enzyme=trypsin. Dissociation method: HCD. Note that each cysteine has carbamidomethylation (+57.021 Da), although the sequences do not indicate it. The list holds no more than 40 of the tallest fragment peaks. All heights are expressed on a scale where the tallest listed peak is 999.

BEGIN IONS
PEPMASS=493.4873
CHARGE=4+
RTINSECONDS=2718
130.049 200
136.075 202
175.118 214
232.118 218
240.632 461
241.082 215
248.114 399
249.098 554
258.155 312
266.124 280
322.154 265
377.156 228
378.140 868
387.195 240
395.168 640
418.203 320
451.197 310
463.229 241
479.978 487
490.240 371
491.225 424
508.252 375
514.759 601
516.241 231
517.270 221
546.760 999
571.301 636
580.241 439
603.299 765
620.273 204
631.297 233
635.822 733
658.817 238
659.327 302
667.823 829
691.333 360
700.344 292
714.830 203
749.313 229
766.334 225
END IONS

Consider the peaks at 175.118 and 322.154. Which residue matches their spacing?
Delta = 147.036; match: methionine (M) with oxidation (residue mass 147.035).

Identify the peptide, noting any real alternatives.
{"QHEIEELNRELEEM(+15.99)R": "high"}

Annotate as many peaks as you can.
175.12,y1
322.15,y2
451.20,y3
580.24,y4
546.76,y8 2+
603.30,y9 2+
667.82,y10 2+
266.12,b2
395.17,b3
508.25,b4
766.33,b6
258.16,y2-CH4SO
516.24,y4-CH4SO
514.76,y8-CH4SO 2+
571.30,y9-CH4SO 2+
635.82,y10-CH4SO 2+
658.82,y10-H2O 2+
248.11,b2-H2O
249.10,b2-NH3
377.16,b3-H2O
378.14,b3-NH3
490.24,b4-H2O
491.23,b4-NH3
620.27,b5-NH3
749.31,b6-NH3
631.30,b10-NH3 2+

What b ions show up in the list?
b2, b3, b4 and b6.

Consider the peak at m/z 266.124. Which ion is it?
That peak, m/z 266.124, is b2: the first 2 residues (QH), charge 1+.

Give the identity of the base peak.
What appears at m/z 546.760 is y8 2+, namely the last 8 residues (NRELEEMR), charge 2+.